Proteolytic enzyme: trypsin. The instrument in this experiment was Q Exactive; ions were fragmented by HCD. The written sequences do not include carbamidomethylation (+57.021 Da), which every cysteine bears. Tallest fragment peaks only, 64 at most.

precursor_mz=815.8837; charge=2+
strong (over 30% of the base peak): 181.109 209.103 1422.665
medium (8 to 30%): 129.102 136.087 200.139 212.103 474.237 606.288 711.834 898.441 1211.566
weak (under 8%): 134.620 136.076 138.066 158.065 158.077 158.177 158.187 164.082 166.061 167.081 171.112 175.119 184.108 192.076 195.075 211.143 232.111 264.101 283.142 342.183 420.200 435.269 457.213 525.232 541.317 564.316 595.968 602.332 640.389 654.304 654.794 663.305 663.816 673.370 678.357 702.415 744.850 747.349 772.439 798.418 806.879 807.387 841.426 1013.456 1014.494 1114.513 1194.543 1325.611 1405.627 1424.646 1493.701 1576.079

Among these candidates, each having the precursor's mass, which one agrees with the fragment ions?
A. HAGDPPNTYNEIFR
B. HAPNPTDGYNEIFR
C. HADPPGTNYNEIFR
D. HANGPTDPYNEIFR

Option B. Ion matches (b and y): 10 for A, 18 for B, 10 for C and 10 for D.

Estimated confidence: very strong, 99%
Interpreted peaks: y1 = 175.119, y3 = 435.269, y4 = 564.316, y5 = 678.357, y6 = 841.426, y7 = 898.441, y8 = 1013.456, y9 = 1114.513, y10 = 1211.566, y10^2+ = 606.288, y11 = 1325.611, y11^2+ = 663.305, y12 = 1422.665, y12^2+ = 711.834, y13 = 1493.701, y13^2+ = 747.349, b2 = 209.103, b4 = 420.200, y10-17 = 1194.543, y11-18^2+ = 654.304, y11-17^2+ = 654.794, y12-17 = 1405.627, a2 = 181.109, precursor-18^2+ = 806.879, internal-PN-28 = 184.108, internal-PN = 212.103, internal-APN = 283.142, internal-PNPTD = 525.232, Imm-Y = 136.076, precursor-18^2+ isotope = 807.387